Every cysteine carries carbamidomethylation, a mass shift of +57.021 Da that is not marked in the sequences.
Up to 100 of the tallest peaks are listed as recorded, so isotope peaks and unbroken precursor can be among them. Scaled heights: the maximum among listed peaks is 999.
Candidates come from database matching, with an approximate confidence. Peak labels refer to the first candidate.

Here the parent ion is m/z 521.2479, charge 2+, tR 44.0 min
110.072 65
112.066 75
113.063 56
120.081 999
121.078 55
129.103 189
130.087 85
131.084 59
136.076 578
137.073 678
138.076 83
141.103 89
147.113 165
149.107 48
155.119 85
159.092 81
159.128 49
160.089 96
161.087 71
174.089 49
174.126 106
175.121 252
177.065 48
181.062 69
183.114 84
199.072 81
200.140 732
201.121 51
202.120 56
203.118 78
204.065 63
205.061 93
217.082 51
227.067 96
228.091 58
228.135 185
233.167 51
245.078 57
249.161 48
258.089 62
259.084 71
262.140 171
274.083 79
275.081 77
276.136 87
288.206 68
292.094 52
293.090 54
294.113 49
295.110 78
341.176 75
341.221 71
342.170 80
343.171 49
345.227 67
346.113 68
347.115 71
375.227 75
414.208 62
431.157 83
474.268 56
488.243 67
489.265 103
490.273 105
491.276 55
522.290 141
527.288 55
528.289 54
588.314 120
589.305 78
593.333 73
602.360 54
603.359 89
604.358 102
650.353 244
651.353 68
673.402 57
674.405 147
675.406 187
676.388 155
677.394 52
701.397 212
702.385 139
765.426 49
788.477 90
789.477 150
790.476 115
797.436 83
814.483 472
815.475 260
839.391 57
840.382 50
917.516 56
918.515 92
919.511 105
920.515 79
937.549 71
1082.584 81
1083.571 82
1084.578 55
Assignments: 147.113 [y(1)], 262.140 [y(2)], 375.227 [y(3)], 593.333 [y(5)], 650.353 [y(6)], 245.078 [b(2)], 129.103 [y(1)-H2O], 130.087 [y(1)-NH3], 227.067 [b(2)-H2O], 431.157 [b(4)-H2O], 217.082 [a(2)], 120.081 [Imm-F], 651.353 [y(6) 13C]
First choice: EDFGAFIDK - secure, 99%
PTMs: none
Chemical formula: C48H68N10O16
Intensity explained: 20%
Cleavages seen: 6 of 8
Neutral mass: 1040.481 Da
Another precursor seems to contribute: NILLNEGIR (2+), giving 175.121 [y(1)], 228.135 [b(2)], 288.206 [y(2)], 341.221 [b(3)], 345.227 [y(3)], 474.268 [y(4)], 588.314 [y(5)], 701.397 [y(6)], 814.483 [y(7)]

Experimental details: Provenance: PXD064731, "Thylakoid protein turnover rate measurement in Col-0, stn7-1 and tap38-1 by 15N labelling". The sample derives from Arabidopsis thaliana. Recorded for this sample: strain: Col-0; genotype: wild type; treatment: 15N metabolic labelling. Protease: trypsin. Peptides were fragmented with HCD and the spectra were recorded on Orbitrap Exploris 240.